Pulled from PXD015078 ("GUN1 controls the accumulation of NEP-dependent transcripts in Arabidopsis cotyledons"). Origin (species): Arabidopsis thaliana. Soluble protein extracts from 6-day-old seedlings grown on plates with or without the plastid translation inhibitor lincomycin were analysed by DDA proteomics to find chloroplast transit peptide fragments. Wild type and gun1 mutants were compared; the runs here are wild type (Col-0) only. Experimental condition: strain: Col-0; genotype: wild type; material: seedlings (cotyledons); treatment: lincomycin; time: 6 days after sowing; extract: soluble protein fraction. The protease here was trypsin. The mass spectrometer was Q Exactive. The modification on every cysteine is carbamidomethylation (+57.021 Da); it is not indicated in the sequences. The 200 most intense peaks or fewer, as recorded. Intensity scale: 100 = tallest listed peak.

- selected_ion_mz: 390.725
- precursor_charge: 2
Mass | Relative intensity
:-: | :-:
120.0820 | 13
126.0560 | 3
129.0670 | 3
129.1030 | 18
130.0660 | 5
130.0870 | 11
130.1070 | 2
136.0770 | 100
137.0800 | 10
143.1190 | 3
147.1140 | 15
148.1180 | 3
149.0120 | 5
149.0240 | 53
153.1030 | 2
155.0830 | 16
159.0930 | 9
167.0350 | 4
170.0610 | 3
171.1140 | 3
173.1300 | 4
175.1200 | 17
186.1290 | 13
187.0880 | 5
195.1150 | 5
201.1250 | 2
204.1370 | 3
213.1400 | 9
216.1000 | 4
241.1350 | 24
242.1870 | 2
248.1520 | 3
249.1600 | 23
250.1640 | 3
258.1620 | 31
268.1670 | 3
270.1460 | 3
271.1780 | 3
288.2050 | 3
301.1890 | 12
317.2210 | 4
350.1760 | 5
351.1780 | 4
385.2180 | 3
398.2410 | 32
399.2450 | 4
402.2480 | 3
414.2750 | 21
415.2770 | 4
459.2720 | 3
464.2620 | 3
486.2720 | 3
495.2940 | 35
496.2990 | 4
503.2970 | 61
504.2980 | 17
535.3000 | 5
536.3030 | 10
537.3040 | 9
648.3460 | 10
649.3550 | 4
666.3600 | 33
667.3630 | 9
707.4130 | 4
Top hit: WVPPPGK
Chance of being right: 0.99
Elemental formula: C39H57N9O8 | Theoretical neutral mass: 779.4330 Da | Share of listed intensity explained: 24% | Cleavages seen: 5 of 6 | Residues whose order the peaks leave open: W1-V2
Fragment annotation:
147.11	y1
204.14	y2
301.19	y3
398.24	y4
495.29	y5
248.15	y5²⁺
129.10	y1-H2O
130.09	y1-NH3
258.16	a2
159.09	imm. W
130.11	y1-H2O 13C
148.12	y1 13C
399.25	y4 13C
496.30	y5 13C